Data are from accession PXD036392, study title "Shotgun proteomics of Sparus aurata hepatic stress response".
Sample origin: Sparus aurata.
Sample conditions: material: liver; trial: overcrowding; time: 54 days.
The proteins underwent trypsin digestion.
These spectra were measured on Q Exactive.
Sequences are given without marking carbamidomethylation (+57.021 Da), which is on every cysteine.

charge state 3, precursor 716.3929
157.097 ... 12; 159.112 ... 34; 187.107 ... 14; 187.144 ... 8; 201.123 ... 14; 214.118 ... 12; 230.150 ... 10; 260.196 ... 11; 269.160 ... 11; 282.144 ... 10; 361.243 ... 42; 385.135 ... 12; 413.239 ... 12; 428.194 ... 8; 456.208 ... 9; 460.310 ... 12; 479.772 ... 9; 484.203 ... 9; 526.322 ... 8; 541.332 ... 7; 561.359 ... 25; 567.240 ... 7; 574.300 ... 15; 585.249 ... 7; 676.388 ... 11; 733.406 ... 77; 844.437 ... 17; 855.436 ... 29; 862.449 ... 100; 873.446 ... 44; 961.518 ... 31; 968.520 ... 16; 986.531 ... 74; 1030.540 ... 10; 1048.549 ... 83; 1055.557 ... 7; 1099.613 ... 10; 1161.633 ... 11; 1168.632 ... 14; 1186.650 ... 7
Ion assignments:
ion	m/z
b2	157.10
internal SV-CO	159.11
internal SV	187.11
internal IS	201.12
b3	214.12
internal TK	230.15
y2	260.20
y3	361.24
internal PTTL	413.24
b5-H2O	428.19
y4	460.31
internal PTTLI	526.32
y5	561.36
b6	574.30
y6	676.39
y7	733.41
b17 2+	844.44
b9-H2O	855.44
y8	862.45
b9	873.45
y9	961.52
b10-H2O	968.52
b10	986.53
y10-H2O	1030.54
y10	1048.55
b11	1099.61
y11	1161.63
b12-H2O	1168.63
b12	1186.65
ID: VGGMTKPTTLISVEGDTVTLK [0.99]
Formula: C93H163N23O32S | Calculated mass: 2146.1555 Da | Precursor mass error: +0.6 ppm | Cleavages seen: 14 of 20 | Neutral mass: 2146.157 Da